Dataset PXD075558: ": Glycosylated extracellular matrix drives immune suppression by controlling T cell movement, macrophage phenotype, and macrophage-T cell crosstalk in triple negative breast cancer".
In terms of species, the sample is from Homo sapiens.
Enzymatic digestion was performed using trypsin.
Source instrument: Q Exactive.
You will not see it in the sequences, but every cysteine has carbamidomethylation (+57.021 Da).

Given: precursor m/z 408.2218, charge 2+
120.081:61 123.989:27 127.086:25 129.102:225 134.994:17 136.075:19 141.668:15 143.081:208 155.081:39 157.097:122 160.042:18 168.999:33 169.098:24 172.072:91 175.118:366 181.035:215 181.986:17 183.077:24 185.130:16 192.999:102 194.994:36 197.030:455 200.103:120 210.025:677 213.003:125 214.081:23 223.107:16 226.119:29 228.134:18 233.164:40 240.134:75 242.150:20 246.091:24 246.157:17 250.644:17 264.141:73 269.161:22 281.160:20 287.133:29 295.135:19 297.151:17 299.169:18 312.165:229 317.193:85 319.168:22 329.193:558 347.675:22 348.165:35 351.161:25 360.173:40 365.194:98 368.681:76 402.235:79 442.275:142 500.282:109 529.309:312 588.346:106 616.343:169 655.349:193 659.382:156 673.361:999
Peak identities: y1 +R at 175.118, y3 +PG at 329.193, y4 +L at 442.275, y5 +S at 529.309, y6 +S at 616.343, y7 +G at 673.361, b1 +(carb)-V at 143.081, b2 +G at 200.103, b3 +S at 287.133, y3-NH3 at 312.165, y7-H2O at 655.349, PG-CO internal at 127.086, PG internal at 155.081
Proposed peptide: (carb)-VGSSLPGR 0.85
Formula: C33H58N12O12
Error: -0.8 ppm
Explained intensity: 48%
Taxon: Homo sapiens
Order not fixed by the main ion series: P6-G7